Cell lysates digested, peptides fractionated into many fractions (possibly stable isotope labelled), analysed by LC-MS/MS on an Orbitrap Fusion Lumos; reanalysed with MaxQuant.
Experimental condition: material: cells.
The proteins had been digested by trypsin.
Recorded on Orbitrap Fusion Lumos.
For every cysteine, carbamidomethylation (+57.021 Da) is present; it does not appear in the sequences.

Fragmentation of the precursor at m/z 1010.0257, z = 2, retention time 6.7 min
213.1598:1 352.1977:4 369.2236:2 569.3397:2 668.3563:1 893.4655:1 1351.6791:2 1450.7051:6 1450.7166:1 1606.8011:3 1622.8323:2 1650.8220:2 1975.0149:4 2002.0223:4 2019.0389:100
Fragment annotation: 369.22 y3+ +PPR; 668.36 y6+ +PMA; 893.47 y9+ +GPA; 1450.71 y15+; 1606.80 y16+ +R; 213.16 b2+ +IV; 569.34 b5+ +AER; 1351.68 b14+; 1650.82 b17+ +PMA; 352.20 y3-NH3+; 1622.83 a17+; 2019.04 parent+
Potential peptides: {"IVAERPGTNSTGPAPMAPPR": "90%"}
Modifications: none; Formula: C86H143N27O27S; Calculated mass: 2018.0367 Da; Bond coverage: 6 of 19; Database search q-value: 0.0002; Measured neutral mass: 2018.037 Da; Residues whose order the peaks leave open: I1-V2, A3-E4, P6-T11, G12-A14, P15-A17, P18-R20